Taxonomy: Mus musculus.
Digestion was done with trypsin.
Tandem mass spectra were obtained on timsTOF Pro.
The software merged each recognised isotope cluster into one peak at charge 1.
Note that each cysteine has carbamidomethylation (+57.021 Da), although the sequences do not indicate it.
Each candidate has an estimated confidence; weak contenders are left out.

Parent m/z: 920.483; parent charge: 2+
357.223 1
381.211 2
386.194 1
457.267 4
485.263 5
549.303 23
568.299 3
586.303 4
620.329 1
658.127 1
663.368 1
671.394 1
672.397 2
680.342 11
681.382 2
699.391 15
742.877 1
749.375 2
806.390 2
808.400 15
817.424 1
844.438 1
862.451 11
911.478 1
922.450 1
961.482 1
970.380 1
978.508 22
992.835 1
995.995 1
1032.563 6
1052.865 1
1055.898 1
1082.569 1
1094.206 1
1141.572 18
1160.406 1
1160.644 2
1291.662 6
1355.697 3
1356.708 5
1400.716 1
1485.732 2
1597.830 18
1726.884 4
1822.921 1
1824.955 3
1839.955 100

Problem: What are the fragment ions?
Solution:
mz,ion
381.211,y3
549.303,y5
680.342,y6
808.400,y7
978.508,y9
1141.572,y10
1355.697,y11
742.877,y12++
1597.830,y13
1726.884,y14
485.263,b4
699.391,b5
862.451,b6
1032.563,b8
1291.662,b10
961.482,y9-NH3
681.382,b5-H2O
844.438,b6-H2O
457.267,a4
671.394,a5
911.478,precursor-H2O++
1839.955,precursor
620.329,internal LEK(+86.04)Y
1356.708,y11 M+1

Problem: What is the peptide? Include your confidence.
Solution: IELEK(+86.04)YGIQMPAFSK, probability 0.90

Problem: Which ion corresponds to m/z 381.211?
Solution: The peak at m/z 381.211 is assigned to y3, which represents the last 3 residues (FSK), charge 1+.